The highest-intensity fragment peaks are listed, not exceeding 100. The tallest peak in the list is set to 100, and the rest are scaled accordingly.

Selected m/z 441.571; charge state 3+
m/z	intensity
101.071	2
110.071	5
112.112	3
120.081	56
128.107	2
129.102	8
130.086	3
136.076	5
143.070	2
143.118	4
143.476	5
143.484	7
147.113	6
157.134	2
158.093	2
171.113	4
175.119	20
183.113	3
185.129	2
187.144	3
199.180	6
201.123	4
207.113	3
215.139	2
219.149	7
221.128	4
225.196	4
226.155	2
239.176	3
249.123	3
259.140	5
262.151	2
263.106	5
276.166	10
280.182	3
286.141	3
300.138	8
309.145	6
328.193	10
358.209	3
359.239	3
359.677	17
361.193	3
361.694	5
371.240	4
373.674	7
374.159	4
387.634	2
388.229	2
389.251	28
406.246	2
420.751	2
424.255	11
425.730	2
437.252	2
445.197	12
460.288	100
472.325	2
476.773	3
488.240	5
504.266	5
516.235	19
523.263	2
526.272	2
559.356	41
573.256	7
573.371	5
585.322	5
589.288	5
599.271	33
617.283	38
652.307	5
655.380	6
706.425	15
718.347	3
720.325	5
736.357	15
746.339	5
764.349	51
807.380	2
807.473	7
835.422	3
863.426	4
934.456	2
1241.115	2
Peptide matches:
* (cam)-RC(cam)AATFVALTR | moderate
Measured neutral mass: 1321.691 Da
Peak annotations: 120.081 = imm F, 143.118 = internal VA-CO, 157.134 = internal AL-CO, 158.093 = y_1-NH3, 171.113 = internal VA, 175.119 = y_1, 185.129 = internal AL, 187.144 = internal LT-CO, 215.139 = internal LT, 221.128 = internal TF-CO, 249.123 = internal TF, 259.140 = y_2-NH3, 276.166 = y_2, 280.182 = y_5^2+, 300.138 = b_5-H2O^2+, 309.145 = b_5^2+, 371.240 = y_3-H2O, 373.674 = b_6-H2O^2+, 374.159 = b_2, 389.251 = y_3, 445.197 = b_3, 460.288 = y_4, 488.240 = a_4, 516.235 = b_4, 559.356 = y_5, 589.288 = a_5, 599.271 = b_5-H2O, 617.283 = b_5, 706.425 = y_6, 736.357 = a_6, 746.339 = b_6-H2O, 764.349 = b_6, 807.473 = y_7, 835.422 = a_7, 863.426 = b_7, 934.456 = b_8

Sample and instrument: Sample origin: Caenorhabditis elegans. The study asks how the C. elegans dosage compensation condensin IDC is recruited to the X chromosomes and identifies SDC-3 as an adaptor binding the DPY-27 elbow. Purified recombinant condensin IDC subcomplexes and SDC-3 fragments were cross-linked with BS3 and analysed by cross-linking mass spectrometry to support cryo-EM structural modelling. Sample conditions: treatment: BS3 cross-linking; dose: 0.5 mM BS3; extract: in-gel trypsin digest of cross-linked bands. The peptides result from digestion with trypsin. Mass spectrometer used: Orbitrap Ascend.